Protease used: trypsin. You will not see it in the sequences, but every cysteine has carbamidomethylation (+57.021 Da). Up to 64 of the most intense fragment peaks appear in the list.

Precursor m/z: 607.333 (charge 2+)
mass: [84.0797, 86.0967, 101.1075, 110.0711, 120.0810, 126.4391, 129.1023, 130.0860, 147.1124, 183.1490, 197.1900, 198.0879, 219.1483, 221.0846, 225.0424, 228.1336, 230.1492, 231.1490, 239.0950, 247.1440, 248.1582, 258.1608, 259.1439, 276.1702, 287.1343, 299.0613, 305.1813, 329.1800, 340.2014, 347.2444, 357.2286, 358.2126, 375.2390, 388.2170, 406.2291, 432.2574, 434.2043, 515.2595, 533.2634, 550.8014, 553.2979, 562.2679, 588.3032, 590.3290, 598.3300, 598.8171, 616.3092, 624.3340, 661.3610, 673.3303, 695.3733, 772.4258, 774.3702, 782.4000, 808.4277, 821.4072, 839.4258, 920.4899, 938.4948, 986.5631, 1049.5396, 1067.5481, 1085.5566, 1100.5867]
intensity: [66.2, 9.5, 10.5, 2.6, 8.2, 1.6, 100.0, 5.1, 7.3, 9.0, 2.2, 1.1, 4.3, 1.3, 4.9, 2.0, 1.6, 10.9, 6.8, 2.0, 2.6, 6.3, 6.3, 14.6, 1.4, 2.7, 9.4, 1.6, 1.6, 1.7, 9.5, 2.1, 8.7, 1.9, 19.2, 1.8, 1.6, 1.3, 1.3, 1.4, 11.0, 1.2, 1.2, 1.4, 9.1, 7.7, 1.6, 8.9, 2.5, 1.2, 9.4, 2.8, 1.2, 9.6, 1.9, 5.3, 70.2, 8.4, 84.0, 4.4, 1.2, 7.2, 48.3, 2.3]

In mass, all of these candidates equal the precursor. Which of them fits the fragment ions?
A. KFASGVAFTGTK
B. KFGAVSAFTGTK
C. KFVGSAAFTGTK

The answer is C. How many b and y ions match? 13 for A, 13 for B and 18 for C.

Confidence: near certain
Assignments: 84.0797 (imm(K-NH3)), 101.1075 (a1), 120.0810 (imm(F)), 129.1023 (y1-H2O), 130.0860 (y1-NH3), 147.1124 (y1), 219.1483 (internal-FV-CO), 230.1492 (y2-H2O), 247.1440 (internal-FV), 248.1582 (y2), 258.1608 (b2-H2O), 259.1439 (b2-NH3), 276.1702 (b2), 287.1343 (internal-GSAA), 305.1813 (y3), 347.2444 (a3), 357.2286 (b3-H2O), 358.2126 (b3-NH3), 375.2390 (b3), 388.2170 (y4-H2O), 406.2291 (y4), 432.2574 (b4), 553.2979 (y5), 590.3290 (b6), 598.3300 (parent-H2O++), 598.8171 (parent-NH3++), 624.3340 (y6), 661.3610 (b7), 695.3733 (y7), 782.4000 (y8), 808.4277 (b8), 821.4072 (y9-H2O), 839.4258 (y9), 920.4899 (y10-H2O), 938.4948 (y10), 1049.5396 (b11-H2O), 1067.5481 (b11), 1085.5566 (y11)